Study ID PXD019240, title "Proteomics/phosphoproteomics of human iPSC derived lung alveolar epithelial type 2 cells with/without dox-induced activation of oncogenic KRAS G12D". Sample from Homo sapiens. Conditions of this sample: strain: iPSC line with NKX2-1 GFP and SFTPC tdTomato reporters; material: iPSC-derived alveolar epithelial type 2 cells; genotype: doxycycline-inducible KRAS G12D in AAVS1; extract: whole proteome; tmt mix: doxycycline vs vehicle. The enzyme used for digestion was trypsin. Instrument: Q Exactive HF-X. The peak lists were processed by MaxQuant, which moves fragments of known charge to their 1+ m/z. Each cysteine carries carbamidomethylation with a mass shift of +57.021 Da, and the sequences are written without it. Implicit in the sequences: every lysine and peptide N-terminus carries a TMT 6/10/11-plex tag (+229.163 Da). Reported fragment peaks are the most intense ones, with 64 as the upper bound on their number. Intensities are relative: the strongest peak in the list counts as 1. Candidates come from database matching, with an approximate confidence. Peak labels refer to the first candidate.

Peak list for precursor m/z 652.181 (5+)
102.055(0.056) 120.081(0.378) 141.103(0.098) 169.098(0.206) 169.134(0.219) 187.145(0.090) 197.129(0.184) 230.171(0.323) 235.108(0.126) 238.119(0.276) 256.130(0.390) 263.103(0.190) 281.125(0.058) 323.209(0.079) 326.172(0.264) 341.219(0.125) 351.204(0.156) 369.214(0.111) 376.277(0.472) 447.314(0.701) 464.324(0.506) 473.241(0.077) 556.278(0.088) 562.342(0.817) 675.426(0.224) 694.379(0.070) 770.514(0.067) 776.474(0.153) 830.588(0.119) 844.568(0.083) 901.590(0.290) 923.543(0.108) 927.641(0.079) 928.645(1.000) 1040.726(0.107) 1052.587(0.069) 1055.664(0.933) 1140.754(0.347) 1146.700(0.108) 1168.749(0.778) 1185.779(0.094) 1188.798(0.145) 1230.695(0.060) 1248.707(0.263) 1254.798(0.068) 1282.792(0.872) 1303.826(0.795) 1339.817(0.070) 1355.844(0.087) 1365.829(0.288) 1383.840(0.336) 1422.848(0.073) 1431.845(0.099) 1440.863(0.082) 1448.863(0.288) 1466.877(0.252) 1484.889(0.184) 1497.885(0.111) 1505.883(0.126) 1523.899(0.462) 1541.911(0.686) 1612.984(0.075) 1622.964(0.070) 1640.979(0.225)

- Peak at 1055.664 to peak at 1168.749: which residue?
  Observed 113.085, residue mass 113.084, matched to leucine or isoleucine (L/I).

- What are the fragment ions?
  376.277 y1 +K; 447.314 y2 +A; 562.342 y3 +D; 675.426 y4 +I; 776.474 y5 +T; 923.543 y6 +F; 1052.587 y7 +E; 1248.707 y9 +PV; 844.568 b4; 901.590 b5 +G; 1055.664 b7 +PG; 1168.749 b8 +L; 1282.792 b9 +N; 1383.840 b10 +T; 1484.889 b11 +T; 1541.911 b12 +G; 1640.979 b13 +V; 1230.695 y9-H2O; 1365.829 b10-H2O; 1466.877 b11-H2O; 1523.899 b12-H2O; 1622.964 b13-H2O; 1140.754 a8; 1254.798 a9; 1355.844 a10; 1612.984 a13; 141.103 PA-CO internal; 169.098 PA internal; 169.134 VP-CO internal; 197.129 VP internal; 238.119 PAS-H2O internal; 256.130 PAS internal; 326.172 PVE internal; 369.214 PASL internal; 473.241 PVEF internal; 102.055 immonium E; 120.081 immonium F; 230.171 intact tag

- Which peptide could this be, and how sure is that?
  VKASGPGLNTTGVPASLPVEFTIDAK (very strong, 99%)

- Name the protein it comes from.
  Filamin-A (FLNA, P21333), residues 1548 to 1573.

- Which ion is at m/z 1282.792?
  Peak m/z 1282.792 -> b9: the first 9 residues (VKASGPGLN), charge 1+.

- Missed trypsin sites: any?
  After K2; 1 in total.